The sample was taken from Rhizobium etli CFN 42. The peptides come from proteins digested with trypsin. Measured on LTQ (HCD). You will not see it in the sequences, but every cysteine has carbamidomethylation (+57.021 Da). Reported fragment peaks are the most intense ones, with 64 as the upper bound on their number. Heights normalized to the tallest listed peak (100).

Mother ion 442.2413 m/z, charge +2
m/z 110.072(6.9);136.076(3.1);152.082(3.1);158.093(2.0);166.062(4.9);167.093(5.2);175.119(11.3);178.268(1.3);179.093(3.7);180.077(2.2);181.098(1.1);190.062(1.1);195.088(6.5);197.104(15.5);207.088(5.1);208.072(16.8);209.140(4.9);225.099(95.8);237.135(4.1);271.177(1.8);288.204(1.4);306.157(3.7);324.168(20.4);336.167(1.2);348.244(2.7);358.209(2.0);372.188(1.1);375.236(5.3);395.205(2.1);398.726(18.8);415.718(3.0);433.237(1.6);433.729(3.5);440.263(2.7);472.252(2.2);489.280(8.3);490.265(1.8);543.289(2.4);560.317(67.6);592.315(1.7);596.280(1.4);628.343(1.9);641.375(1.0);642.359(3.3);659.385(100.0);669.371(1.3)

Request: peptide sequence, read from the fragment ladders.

With m/z 442.2413 and charge 2+, the precursor has a neutral mass of 882.468 Da.

y series, read from the C-terminus, starting from water plus a proton (19.018):
y1 175.119: +156.101 = R
y2 288.204: +113.085 = L/I
y3 375.236: +87.032 = S
y4 489.280: +114.044 = N
y5 560.317: +71.037 = A
y6 659.385: +99.068 = V
Step from the final y ion to the whole peptide (MH+): 224.09 = possibly H + S (order not shown)

b series, read from the N-terminus, beginning at a proton (1.007):
b2 225.099: +224.092 = possibly H + S (order not shown)
b3 324.168: +99.069 = V
b4 395.205: +71.037 = A
b6 596.280: +201.075 = possibly N + S (order not shown)
Beyond the last b ion, up to the whole peptide (MH+, less water): 269.18 = possibly L/I + R (order not shown)

Reading, N- to C-terminus: [224.092]VANSLR (unresolved stretches are given as masses). Mass does not tell L from I, so L stands for either.

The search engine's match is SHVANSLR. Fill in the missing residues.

The gap of 224.092 is SH, calculated 224.091.
The whole peptide comes to 882.467 Da, against 882.468 measured.

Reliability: high, 99%
Peak assignments:
175.12 → y1 +R
288.20 → y2 +L
375.24 → y3 +S
489.28 → y4 +N
560.32 → y5 +A
659.39 → y6 +V
398.73 → y7++ +H
225.10 → b2 +SH
324.17 → b3 +V
395.21 → b4 +A
596.28 → b6 +NS
158.09 → y1-NH3
271.18 → y2-NH3
358.21 → y3-NH3
472.25 → y4-NH3
543.29 → y5-NH3
641.38 → y6-H2O
642.36 → y6-NH3
207.09 → b2-H2O
306.16 → b3-H2O
197.10 → a2
433.24 → parent-H2O++
433.73 → parent-NH3++
209.14 → int(HV-CO)
237.14 → int(HV)
372.19 → int(VANS)
110.07 → imm H